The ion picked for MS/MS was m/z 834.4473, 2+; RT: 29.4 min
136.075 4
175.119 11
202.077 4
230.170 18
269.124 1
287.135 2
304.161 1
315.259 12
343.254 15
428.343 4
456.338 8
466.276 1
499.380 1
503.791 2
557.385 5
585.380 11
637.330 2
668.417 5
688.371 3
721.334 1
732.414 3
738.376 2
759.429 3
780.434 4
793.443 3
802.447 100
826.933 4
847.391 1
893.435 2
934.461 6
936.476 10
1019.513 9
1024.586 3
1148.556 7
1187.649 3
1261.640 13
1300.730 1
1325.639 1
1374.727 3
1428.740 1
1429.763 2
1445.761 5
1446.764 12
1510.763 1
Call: (tmt)-IIEM(ox)PTTGYIER 99%
Modified residues: a TMT 6/10/11-plex tag on the N-terminus and oxidation on M4
Elemental formula: C71[13C]4H123N16[15N]O23S
Calculated mass: 1666.8803 Da
Share of listed intensity explained: 81%
Bond coverage: 8 of 11
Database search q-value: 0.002
Stretches of unproven order: P5-T6, G8-I10
Ions assigned:
136.075,Y immonium
175.119,y1
230.170,whole tag
287.135,y2-NH3
304.161,y2
315.259,a1
343.254,b1
428.343,a2
456.338,b2
557.385,a3
585.380,b3
637.330,y5
668.417,b4-CH4SO
732.414,b4
738.376,y6
802.447,precursor-CH4SO^2
936.476,y8
1019.513,y9-CH4SO
1024.586,b8-CH4SO
1148.556,y10-CH4SO
1187.649,b9-CH4SO
1261.640,y11-CH4SO
1300.730,b10-CH4SO
1325.639,y11

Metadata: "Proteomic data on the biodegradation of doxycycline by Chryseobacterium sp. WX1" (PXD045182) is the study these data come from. The analysed material came from Chryseobacterium sp. P567. Conditions of this sample: strain: WX1; material: cells; time: 24 h; medium: doxycycline degradation medium. The protease here was trypsin. How were the spectra acquired? On Orbitrap Exploris 480, using HCD.